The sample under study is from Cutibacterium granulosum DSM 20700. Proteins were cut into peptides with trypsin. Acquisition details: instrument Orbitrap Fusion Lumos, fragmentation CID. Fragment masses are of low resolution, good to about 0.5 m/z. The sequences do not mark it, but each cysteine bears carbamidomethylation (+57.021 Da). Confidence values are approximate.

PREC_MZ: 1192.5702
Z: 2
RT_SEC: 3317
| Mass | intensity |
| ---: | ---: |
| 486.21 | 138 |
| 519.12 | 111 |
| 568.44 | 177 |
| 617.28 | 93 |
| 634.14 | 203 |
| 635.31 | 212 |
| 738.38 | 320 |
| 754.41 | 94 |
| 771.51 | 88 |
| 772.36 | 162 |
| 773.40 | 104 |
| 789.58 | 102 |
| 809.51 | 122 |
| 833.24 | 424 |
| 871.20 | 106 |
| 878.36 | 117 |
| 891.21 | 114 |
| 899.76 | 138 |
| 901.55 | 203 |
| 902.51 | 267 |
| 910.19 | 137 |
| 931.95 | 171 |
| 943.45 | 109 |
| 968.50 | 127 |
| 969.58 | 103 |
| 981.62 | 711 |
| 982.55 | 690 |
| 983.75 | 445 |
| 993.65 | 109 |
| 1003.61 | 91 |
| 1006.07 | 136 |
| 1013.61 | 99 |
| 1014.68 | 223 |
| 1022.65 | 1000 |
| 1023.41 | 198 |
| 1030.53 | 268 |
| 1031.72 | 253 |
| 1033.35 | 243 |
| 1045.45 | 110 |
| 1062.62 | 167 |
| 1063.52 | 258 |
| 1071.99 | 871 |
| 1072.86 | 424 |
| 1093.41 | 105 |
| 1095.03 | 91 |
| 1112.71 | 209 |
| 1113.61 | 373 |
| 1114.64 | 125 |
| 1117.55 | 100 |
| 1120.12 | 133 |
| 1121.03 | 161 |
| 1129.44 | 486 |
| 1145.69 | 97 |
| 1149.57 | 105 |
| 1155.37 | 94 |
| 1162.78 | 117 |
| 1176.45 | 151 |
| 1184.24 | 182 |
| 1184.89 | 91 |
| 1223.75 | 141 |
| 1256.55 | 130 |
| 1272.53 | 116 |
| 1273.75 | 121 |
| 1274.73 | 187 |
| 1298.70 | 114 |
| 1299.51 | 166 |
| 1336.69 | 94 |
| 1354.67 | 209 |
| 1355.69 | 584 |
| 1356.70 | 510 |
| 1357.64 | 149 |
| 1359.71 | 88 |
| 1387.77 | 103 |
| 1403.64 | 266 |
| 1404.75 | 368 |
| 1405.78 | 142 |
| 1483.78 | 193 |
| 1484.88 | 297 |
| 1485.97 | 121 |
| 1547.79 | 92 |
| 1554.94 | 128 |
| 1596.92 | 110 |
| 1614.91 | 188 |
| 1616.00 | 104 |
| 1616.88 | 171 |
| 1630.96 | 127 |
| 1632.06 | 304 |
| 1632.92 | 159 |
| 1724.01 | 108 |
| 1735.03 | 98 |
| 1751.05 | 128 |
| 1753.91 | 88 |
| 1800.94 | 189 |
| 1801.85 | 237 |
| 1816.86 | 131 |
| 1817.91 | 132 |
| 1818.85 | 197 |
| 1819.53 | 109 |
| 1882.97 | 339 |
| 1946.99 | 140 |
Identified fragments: 1071.99 y18²⁺ | 981.62 y8 | 1030.53 b8 | 1403.64 b12 | 1112.71 y9 | 1354.67 y12 | 901.55 b7 | 634.14 y5 | 1483.78 y13 | 568.44 b5 | 486.21 y4-NH3 | 1817.91 y15 isotope | 1816.86 y15 | 1751.05 b15 | 1630.96 y14 | 1272.53 b11 | 754.41 b6 | 617.28 y5-NH3 | 771.51 y6
What it could be: {"KNVPEWFEGGQMPLHMQMPK": "90%"}
Precursor mass error: -0.7 ppm
Bonds covered: 9 of 19
Protein's organism: Cutibacterium granulosum
Order not shown by the fragments: K1-N2, V3-E5, G9-Q11, P13-L14, M16-K20